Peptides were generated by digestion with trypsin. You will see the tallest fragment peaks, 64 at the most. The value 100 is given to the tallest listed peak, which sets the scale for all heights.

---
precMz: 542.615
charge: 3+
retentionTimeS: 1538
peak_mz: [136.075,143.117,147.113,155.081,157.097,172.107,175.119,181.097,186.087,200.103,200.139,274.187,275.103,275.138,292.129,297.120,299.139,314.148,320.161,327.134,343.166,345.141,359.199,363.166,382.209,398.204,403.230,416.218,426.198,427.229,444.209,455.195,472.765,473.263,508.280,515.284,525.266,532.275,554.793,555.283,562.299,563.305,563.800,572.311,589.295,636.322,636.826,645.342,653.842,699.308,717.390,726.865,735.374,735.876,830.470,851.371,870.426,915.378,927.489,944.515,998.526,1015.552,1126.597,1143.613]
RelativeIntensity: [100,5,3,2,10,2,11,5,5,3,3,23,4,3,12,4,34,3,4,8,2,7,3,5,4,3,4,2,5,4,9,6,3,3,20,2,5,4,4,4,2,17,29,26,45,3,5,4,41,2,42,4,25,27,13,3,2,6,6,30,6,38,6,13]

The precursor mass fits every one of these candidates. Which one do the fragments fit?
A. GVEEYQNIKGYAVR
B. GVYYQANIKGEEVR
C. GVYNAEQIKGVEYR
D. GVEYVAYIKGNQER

GVYYQANIKGEEVR, listed as B. In terms of matched b and y ions, the counts are 5 for A, 18 for B, 5 for C and 3 for D.

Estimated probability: 0.99
Assignments:
y1: 175.12
y2: 274.19
y3: 403.23
y4: 532.28
y5: 589.30
y6: 717.39
y6^2+: 359.20
y7: 830.47
y8: 944.52
y8^2+: 472.77
y9: 1015.55
y9^2+: 508.28
y10: 1143.61
y10^2+: 572.31
y11^2+: 653.84
y12^2+: 735.37
b2: 157.10
b3: 320.16
y8-NH3: 927.49
y9-NH3: 998.53
y10-NH3: 1126.60
y10-H2O^2+: 563.31
y10-NH3^2+: 563.80
y12-NH3^2+: 726.87
int(QA-CO): 172.11
int(AN): 186.09
int(QA): 200.10
int(YQ): 292.13
int(YY-CO): 299.14
int(QAN): 314.15
int(YY): 327.13
int(YQA): 363.17
int(QANI): 427.23
int(KGEE): 444.21
int(YYQ): 455.20
imm. Y: 136.08
y8^2+ 13C: 473.26
y12^2+ 13C: 735.88